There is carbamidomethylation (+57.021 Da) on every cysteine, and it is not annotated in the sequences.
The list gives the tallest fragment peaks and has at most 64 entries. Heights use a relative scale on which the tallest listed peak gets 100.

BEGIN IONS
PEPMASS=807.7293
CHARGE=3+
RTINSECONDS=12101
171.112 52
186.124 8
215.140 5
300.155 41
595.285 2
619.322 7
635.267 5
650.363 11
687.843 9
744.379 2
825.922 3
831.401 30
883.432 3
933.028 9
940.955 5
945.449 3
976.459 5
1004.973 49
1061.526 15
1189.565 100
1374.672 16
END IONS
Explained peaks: 619.322 [y5]; 831.401 [y7]; 945.449 [y8]; 1189.565 [y10]; 595.285 [y10++]; 1374.672 [y12]; 687.843 [y12++]; 744.379 [y13++]; 825.922 [y14++]; 883.432 [y15++]; 976.459 [y17++]; 1004.973 [y18++]; 1061.526 [y19++]; 171.112 [b2]; 300.155 [b3]; 186.124 [int. GK]
Proposed peptide: GLELGADDYLGKPFNPDELMAR - 0.99
Modifications: none | Chemical formula: C107H165N27O35S | Calculated monoisotopic mass: 2420.1682 Da | Cleavages seen: 12 of 21 | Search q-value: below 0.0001 | From protein: DNA-binding dual transcriptional regulator OmpR (ompR, Q88R87) | Location: 100-121 | Organism: Pseudomonas putida | Observed mass: 2420.166 Da | Stretches of unproven order: G1-L2, A6-D7, G11-K12, P13-F14, P16-D17, E18-R22

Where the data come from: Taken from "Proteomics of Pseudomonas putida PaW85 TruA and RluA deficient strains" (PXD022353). Source organism: Pseudomonas putida KT2440. Experimental condition: strain: PaW85 (KT2440 isogenic); material: whole cells; genotype: truA deletion; medium: M9 glucose + casamino acids; time: mid-log phase. The proteins were cleaved with trypsin. The instrument in this experiment was LTQ Orbitrap XL.